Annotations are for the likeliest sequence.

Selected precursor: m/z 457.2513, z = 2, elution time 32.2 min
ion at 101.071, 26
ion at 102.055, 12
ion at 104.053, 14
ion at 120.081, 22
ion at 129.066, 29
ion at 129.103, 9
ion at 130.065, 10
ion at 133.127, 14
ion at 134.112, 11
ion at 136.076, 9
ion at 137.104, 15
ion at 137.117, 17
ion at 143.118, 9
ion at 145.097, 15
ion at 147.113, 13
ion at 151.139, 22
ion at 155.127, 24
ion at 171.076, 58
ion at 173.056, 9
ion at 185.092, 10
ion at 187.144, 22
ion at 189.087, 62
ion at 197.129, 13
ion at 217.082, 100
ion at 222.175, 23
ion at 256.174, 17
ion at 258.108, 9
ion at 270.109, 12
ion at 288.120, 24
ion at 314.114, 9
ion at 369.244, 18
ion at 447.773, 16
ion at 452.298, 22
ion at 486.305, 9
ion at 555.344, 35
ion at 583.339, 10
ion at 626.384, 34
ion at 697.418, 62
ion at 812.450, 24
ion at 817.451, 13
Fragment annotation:
mz,ion
151.139,y1 +K[+4.0251]
222.175,y2 +A
369.244,y3 +F
555.344,y5 +VS
626.384,y6 +A
697.418,y7 +A
812.450,y8 +D
217.082,b2 +TD
288.120,b3 +A
133.127,y1-H2O
134.112,y1-NH3
270.109,b3-H2O
189.087,a2
258.108,internal DAA
120.081,F immonium
Potential peptides:
- TDAAVSFAK[+4.0251] (0.99)
PTMs: a SILAC label on K9 | Elemental formula: C40H60[2H]4N10O14 | Calculated monoisotopic mass: 912.4855 Da | Precursor mass error: +2.8 ppm | Share of listed intensity explained: 54% | Organism: Homo sapiens | Measured neutral mass: 912.488 Da | Order not fixed by the main ion series: V5-S6

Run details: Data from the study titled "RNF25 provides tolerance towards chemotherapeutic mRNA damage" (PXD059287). The sample analysed here came from Homo sapiens. Recorded for this sample: strain: HAP1; material: cells; dose: 5 µM; time: 4 hours; extract: diGly (ubiquitin remnant) peptide enrichment. The proteins had been digested by trypsin. Fragment spectra were generated by HCD and measured on Q Exactive Plus.